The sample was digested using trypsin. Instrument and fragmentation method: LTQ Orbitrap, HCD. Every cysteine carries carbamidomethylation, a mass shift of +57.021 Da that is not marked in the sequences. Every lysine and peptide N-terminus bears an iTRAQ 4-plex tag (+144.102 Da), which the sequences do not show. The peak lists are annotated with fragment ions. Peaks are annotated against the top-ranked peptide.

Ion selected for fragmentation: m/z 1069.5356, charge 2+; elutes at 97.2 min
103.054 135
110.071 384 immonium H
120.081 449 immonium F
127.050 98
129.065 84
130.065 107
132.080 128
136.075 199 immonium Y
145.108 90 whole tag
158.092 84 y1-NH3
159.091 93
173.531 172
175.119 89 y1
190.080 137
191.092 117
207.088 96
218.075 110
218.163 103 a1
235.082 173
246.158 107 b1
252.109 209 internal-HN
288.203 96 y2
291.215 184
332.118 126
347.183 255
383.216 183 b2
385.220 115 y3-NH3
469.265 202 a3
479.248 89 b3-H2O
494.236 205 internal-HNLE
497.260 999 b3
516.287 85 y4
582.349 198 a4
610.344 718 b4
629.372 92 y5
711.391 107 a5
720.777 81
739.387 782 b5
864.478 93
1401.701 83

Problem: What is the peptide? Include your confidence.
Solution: {"THNLEPYFESFINNLR": "confident, 99%"}

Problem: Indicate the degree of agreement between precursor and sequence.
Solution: The calculated value is m/z 1069.5430, and the resulting error is -6.9 ppm.

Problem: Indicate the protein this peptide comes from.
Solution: Keratin, type II cytoskeletal 1 (KRT1, P04264), residues 224 to 239.

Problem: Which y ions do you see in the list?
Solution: y1, y2, y4 and y5.